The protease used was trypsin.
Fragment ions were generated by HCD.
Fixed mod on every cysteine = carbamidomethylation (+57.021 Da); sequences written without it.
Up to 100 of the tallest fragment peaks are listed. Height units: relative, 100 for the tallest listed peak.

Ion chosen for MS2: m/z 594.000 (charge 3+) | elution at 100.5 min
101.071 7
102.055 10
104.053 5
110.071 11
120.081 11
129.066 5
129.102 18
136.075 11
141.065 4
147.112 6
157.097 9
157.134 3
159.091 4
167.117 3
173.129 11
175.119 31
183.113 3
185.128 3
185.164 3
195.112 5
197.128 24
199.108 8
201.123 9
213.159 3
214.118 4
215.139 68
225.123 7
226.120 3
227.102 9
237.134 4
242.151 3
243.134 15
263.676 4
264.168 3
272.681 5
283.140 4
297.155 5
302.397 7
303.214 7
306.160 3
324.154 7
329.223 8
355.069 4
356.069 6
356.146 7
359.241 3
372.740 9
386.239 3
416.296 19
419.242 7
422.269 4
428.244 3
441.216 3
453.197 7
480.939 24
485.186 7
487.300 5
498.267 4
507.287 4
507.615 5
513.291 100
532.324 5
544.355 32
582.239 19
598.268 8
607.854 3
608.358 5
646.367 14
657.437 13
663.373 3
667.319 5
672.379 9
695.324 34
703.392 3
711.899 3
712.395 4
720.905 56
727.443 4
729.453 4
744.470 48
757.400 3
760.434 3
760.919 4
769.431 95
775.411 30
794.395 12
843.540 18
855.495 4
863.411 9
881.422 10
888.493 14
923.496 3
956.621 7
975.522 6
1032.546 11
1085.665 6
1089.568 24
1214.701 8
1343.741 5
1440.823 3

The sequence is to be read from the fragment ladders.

Precursor neutral mass is 1778.978 Da (m/z 594.000, charge state 3+).

The y ions, taken from the C-terminus, build up from water plus a proton (19.018):
y1 175.119: +156.101 = R
y2 303.214: +128.095 = K
y3 416.296: +113.082 = L/I
y4 544.355: +128.059 = Q
y5 657.437: +113.082 = L/I
y6 744.470: +87.033 = S
y7 843.540: +99.070 = V
y8 956.621: +113.081 = L/I
y9 1085.665: +129.044 = E
y10 1214.701: +129.036 = E
y11 1343.741: +129.040 = E
Final y -> MH+: 436.24 = an unassigned stretch

b series from the N-terminal end, starting value H+ (1.007):
b2 243.134: +242.127 = a gap consistent with E + L/I, or K + N
b(n) 695.324: +452.190 = an unassigned stretch

From b 243.134, y 1343.741 and the neutral mass: 194.12 = a mass that would fit P + P

Putting the steps together: {242.127}{194.12}EEELVSLQLKR. This is not a full sequence. I and L are not distinguished.

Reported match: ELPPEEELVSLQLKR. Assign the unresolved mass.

Gap 242.127 -> EL (242.127)
Gap 194.12 -> PP (194.106)
The whole peptide comes to 1778.978 Da, against 1778.978 measured.

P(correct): 99%
Fragment assignments: 101.071 is Imm-Q; 102.055 is a1; 167.117 is internal-PP-CO; 173.129 is internal-SL-CO; 175.119 is y1; 183.113 is internal-SL-H2O; 185.164 is internal-LV-CO; 195.112 is internal-PP; 199.108 is internal-PE-CO; 201.123 is internal-SL; 213.159 is internal-LV; 215.139 is a2; 225.123 is b2-H2O; 227.102 is internal-PE; 242.151 is internal-LQ; 243.134 is b2; 264.168 is y4-NH3++; 272.681 is y4++; 303.214 is y2; 324.154 is internal-PPE; 329.223 is y5++; 356.146 is internal-PEE; 372.740 is y6++; 416.296 is y3; 422.269 is y7++; 428.244 is internal-VSLQ; 453.197 is internal-PPEE; 480.939 is y12+++; 485.186 is internal-PEEE; 513.291 is y13+++; 544.355 is y4; 582.239 is internal-PPEEE; 598.268 is internal-PEEEL; 607.854 is y10++; 657.437 is y5; 663.373 is y11-H2O++; 667.319 is a6; 672.379 is y11++; 695.324 is b6; 711.899 is y12-H2O++; 712.395 is y12-NH3++; 720.905 is y12++; 727.443 is y6-NH3; 744.470 is y6; 760.919 is y13-NH3++; 769.431 is y13++; 843.540 is y7; 956.621 is y8; 1085.665 is y9; 1214.701 is y10; 1343.741 is y11
Probable co-eluting peptide: VGGSIENLLMR, 2+, precursor 594.82. Ions: 157.097 is b2; 214.118 is b3; 306.160 is y2; 419.242 is y3; 532.324 is y4; 646.367 is y5; 775.411 is y6; 888.493 is y7; 975.522 is y8; 1032.546 is y9; 1089.568 is y10